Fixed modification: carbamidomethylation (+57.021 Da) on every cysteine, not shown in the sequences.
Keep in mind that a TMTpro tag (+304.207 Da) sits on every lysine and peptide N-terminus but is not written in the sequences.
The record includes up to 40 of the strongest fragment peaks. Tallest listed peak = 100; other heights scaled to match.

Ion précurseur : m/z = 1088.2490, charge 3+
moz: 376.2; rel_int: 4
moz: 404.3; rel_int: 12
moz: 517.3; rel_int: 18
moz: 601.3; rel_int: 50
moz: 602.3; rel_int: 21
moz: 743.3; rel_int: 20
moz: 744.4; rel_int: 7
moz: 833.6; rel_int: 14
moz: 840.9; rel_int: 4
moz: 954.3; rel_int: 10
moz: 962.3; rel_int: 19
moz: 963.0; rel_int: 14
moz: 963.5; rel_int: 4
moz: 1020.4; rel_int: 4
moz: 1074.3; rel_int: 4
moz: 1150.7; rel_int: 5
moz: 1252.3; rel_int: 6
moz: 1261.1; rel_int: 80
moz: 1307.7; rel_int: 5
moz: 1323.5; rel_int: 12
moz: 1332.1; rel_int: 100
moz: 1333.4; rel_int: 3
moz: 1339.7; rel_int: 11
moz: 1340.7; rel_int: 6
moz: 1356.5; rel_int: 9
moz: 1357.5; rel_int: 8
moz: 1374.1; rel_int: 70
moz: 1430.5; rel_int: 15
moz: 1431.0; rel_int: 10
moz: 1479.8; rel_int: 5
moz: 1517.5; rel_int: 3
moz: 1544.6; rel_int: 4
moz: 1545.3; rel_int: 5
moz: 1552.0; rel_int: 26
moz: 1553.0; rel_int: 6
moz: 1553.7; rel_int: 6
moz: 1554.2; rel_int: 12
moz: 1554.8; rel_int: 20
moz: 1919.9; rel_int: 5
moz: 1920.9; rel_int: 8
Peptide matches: {"VLPEPPSAEDQLWTAPELLRDPSLER": 0.90}
Theoretical neutral mass: 3261.7206 Da
Backbone bonds with an ion: 7 of 25
Species: Mus musculus
Residues the ladder does not order: P3-E4, P5-E9, Q11-D21, P22-E25
Ion assignments: a1 (376.2), b1 (404.3), b2 (517.3), y5 (601.3), y5 isotope (602.3), b4 (743.3), b4 isotope (744.4), y22+++ (840.9), y16++ (962.3), y17++ (1020.4), b17-H2O++ (1074.3), y22++ (1261.1), y11-NH3 (1307.7), b21++ (1332.1), b10 (1339.7), b10 isotope (1340.7), y24++ (1374.1), y25++ (1430.5), y13-NH3 (1479.8), b25++ (1545.3), b15-H2O (1920.9)

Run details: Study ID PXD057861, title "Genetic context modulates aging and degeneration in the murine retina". In terms of species, the sample is from Mus musculus. Sample conditions: material: retina; mixed conditions: nine mouse strains at 4, 12 and 18 months, both sexes, plus pooled carrier channel. The protease used was trypsin. Mass spectrometer Orbitrap Eclipse, fragmentation CID. Fragments were measured at unit resolution, so match them within 0.5 m/z.